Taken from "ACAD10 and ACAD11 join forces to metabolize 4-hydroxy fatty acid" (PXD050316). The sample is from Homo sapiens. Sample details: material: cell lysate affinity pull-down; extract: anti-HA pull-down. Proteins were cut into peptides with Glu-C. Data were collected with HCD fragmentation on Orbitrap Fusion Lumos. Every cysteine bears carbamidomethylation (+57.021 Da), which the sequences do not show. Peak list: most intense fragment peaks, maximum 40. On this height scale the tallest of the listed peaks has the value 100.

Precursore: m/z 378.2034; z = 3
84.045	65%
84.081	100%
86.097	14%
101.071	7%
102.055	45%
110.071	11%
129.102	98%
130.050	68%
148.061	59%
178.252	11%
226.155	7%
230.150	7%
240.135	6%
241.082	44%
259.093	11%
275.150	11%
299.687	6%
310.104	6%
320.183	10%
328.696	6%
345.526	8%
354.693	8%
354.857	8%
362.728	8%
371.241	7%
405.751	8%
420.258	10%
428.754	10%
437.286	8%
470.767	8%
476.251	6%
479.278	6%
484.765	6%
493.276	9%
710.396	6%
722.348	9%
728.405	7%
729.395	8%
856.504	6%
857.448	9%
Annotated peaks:
148.06	y1
328.70	b5++
856.50	b7
428.75	b7++
493.28	b8++
130.05	y1-H2O
259.09	y2-H2O
240.14	b2-NH3
320.18	b5-NH3++
484.77	b8-NH3++
84.05	imm E-H2O
84.08	imm K-NH3
86.10	imm L/I
101.07	imm Q
102.06	imm E
Sequence: KQKRDLSEE (good, 90%)
Modified residues: none
Molecular formula: C46H81N15O18
Theoretical neutral mass: 1131.5884 Da
Intensity explained: 56%
Taxon: Homo sapiens
Precursor neutral mass: 1131.588 Da